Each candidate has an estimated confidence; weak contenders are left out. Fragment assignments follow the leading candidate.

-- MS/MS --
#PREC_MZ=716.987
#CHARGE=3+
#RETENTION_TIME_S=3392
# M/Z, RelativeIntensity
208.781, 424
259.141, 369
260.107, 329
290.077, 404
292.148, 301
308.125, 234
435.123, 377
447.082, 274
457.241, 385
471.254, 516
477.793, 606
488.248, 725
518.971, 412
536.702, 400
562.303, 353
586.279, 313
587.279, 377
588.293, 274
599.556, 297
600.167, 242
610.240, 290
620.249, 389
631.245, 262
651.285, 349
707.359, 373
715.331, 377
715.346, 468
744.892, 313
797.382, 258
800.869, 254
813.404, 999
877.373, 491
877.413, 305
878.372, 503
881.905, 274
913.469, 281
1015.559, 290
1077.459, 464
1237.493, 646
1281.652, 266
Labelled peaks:
488.248 → y4
877.373 → y7 +TQC(cam)
1077.459 → y9 +EA
1237.493 → y10 +C(cam)
586.279 → b4
813.404 → b6 +QV
259.141 → y2-NH3
631.245 → y5-NH3
610.240 → y10-H2O²⁺
878.372 → y7 iso1
Proposed peptide: (cam)-HFIMQVVC(cam)EATQC(cam)PDTR - 0.30 or anything else - 0.70

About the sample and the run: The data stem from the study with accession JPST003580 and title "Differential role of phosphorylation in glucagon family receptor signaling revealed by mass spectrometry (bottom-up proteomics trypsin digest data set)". The sample analysed here came from Homo sapiens. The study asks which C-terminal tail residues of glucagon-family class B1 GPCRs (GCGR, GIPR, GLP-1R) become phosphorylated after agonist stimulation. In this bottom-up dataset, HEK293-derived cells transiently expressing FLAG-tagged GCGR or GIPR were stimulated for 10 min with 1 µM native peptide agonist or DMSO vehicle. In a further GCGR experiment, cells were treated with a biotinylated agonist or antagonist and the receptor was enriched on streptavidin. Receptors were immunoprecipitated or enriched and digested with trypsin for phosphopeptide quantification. The sample: strain: FreeStyle 293-F; material: cells; treatment: vehicle (DMSO); time: 10 min. Digest: trypsin.